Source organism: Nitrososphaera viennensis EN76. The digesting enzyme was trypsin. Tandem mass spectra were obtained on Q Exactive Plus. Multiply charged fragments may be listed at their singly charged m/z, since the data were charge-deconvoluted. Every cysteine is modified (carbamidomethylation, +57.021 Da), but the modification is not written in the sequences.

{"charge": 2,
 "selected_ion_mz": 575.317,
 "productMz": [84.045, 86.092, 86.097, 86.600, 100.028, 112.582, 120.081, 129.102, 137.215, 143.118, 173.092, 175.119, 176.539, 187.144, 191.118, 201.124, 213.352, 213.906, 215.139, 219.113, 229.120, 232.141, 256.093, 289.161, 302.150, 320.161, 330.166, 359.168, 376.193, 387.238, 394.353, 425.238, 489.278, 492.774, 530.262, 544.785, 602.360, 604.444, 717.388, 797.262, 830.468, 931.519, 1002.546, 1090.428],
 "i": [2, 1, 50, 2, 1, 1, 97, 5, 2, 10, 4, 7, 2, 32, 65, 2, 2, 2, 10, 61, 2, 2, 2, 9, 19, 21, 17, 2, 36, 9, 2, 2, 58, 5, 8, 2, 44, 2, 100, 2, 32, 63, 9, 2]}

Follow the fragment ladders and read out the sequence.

Precursor: m/z 575.317; charge: 2+; neutral mass: 1148.619 Da.

y ladder (C-terminus first), start = water + proton (19.018):
y1 175.119: +156.101 = R
y2 232.141: +57.022 = G
y3 289.161: +57.020 = G
y4 376.193: +87.032 = S
y5 489.278: +113.085 = L/I
y6 602.360: +113.082 = L/I
y7 717.388: +115.028 = D
y8 830.468: +113.080 = L/I
y9 931.519: +101.051 = T
y10 1002.546: +71.027 = A
Last y ion to whole peptide (MH+): 147.08 = F

The b series is read from the N-terminus and starts from a proton (1.007):
b2 219.113: +218.106 = perhaps A + F (order unknown)
b3 320.161: +101.048 = T

FATLDILSGGR matches; calculated mass 1148.619 Da. Telling L from I takes more than these masses.

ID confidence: 0.99
Fragment assignments: immonium L/I at 86.10 | immonium F at 120.08 | internal-AT at 173.09 | y1 at 175.12 | internal-TL-CO at 187.14 | a2 at 191.12 | internal-LS at 201.12 | internal-TL at 215.14 | b2 at 219.11 | y2 at 232.14 | y3 at 289.16 | b3-H2O at 302.15 | b3 at 320.16 | internal-TLD at 330.17 | y4-NH3 at 359.17 | y4 at 376.19 | y5 at 489.28 | y10-H2O^2 at 492.77 | b5-H2O at 530.26 | y6 at 602.36 | y7 at 717.39 | y8 at 830.47 | y9 at 931.52 | y10 at 1002.55